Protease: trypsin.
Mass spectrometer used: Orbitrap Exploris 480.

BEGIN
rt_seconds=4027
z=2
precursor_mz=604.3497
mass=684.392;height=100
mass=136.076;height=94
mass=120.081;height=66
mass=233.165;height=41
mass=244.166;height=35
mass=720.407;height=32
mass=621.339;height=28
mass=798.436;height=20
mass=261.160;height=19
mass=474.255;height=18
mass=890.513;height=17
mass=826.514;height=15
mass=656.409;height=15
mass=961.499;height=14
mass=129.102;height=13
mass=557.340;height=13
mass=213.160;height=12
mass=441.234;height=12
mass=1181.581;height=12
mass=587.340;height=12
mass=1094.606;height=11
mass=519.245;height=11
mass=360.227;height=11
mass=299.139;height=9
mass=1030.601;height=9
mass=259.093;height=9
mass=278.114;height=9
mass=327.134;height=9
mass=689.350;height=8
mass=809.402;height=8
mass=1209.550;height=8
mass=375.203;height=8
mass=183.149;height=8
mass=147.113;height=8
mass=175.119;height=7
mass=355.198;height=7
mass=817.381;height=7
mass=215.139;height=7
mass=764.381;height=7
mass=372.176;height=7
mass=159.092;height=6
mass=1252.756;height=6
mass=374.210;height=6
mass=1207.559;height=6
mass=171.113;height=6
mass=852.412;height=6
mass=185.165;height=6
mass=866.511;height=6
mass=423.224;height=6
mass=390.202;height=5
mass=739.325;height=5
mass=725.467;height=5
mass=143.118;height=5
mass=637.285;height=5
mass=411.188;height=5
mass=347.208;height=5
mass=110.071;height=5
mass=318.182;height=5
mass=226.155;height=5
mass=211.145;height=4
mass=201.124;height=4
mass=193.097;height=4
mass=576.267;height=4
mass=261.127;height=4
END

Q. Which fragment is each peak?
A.
120.081: immonium F
720.407: y6
621.339: y5
890.513: y8
826.514: y8-CH4SO
656.409: y6-CH4SO
557.340: y5-CH4SO
1094.606: y10
1030.601: y10-CH4SO
375.203: b4
175.119: y1
171.113: b2
143.118: a2
347.208: a4
318.182: b3

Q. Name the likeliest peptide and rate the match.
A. IGFGLVTVM[Oxidation]VR
Conf.: high
Apparently also in the isolation window: FIEEIGYYNPLTEPK (3+), giving y1 147.113, y2 244.166, b2 261.160, b3 390.202, y4 474.255, b4 519.245, y5 587.340, y6 684.392, b6 689.350, y7 798.436, b7 852.412, y8 961.499, y10 1181.581